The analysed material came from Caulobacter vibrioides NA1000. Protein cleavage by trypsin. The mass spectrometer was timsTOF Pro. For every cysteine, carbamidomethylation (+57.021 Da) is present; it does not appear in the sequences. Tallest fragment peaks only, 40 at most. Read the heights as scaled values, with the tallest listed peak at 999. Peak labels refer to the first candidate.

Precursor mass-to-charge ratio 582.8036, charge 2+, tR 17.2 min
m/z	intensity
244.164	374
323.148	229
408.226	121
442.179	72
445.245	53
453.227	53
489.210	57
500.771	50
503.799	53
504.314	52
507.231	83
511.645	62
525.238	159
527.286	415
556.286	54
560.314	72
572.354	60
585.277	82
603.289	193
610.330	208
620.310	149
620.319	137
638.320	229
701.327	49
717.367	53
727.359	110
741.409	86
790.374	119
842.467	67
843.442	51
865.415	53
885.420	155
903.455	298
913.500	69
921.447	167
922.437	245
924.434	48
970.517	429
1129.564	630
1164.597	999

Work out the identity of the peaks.
* 244.164 = y2 +PK
* 527.286 = y5 +PAD
* 741.409 = y7 +TL
* 842.467 = y8 +T
* 913.500 = y9 +A
* 970.517 = y10 +G
* 323.148 = b4
* 525.238 = b6 +TT
* 638.320 = b7 +L
* 921.447 = b10 +PAD
* 507.231 = b6-H2O
* 620.319 = b7-H2O
* 717.367 = b8-H2O
* 610.330 = a7
* 1164.597 = parent

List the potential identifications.
GHGATTLPADPK 0.99

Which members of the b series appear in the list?
b4, b6, b7 and b10.

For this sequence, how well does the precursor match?
Calculation gives m/z 582.8040, hence an error of -0.7 ppm.

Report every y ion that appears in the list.
y2, y5, y7, y8, y9 and y10.